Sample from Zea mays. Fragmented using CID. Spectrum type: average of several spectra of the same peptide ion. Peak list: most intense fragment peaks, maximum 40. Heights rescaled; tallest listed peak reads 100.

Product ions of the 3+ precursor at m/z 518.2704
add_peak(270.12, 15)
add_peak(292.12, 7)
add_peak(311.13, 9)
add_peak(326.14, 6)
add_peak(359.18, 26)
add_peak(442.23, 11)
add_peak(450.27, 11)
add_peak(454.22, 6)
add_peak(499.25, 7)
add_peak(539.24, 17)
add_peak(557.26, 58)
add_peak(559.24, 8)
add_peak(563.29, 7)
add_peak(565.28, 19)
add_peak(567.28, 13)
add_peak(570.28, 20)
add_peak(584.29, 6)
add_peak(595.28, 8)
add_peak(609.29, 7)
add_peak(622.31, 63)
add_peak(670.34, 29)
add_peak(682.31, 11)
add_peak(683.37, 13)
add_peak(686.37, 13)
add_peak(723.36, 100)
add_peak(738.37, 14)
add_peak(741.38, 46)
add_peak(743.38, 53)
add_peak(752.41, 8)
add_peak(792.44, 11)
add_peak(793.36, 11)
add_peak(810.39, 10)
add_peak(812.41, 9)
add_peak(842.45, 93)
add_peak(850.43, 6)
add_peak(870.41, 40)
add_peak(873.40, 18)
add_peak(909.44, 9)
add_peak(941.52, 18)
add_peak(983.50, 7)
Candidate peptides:
#1 EQAVAAIEALN(+0.98)GTHK (prob. 0.99)
Theoretical neutral mass: 1551.7893 Da; Cleavages seen: 8 of 14; Order not fixed by the main ion series: E1-V4, G12-K15
Matched peaks: b3-H2O+ = 311.13, y4+ = 442.23, b5+ = 499.25, y5-H2O+ = 539.24, y5+ = 557.26, y11++ = 563.29, b6+ = 570.28, y6+ = 670.34, b7+ = 683.37, y7+ = 741.38, b8+ = 812.41, y8+ = 870.41, y9+ = 983.50